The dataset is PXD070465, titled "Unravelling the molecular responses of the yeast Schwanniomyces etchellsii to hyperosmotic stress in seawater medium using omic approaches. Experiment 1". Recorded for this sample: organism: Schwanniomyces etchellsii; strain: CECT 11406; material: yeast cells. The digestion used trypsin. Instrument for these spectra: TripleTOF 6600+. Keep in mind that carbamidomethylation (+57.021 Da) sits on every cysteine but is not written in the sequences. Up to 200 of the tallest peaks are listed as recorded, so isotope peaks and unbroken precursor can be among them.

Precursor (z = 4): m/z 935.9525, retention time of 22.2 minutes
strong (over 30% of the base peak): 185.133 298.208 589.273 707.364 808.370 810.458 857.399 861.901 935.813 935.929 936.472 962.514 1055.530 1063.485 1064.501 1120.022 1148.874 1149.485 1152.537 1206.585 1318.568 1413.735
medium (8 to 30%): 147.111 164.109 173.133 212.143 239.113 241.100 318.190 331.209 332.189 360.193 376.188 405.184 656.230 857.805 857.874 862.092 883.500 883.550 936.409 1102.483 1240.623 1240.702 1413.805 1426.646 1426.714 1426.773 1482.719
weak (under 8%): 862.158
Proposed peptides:
1) LAIPGTHNSAACHTALPSVQCQGESVTDQLEHGVR (prob. 60%)
Precursor neutral mass: 3739.781 Da
Marked peaks: y3 = 331.21, y11 = 1240.62, y13 = 1426.71, y15^2 = 857.87, y19^2 = 1063.49, y20^2 = 1120.02, b3 = 298.21, b10 = 962.51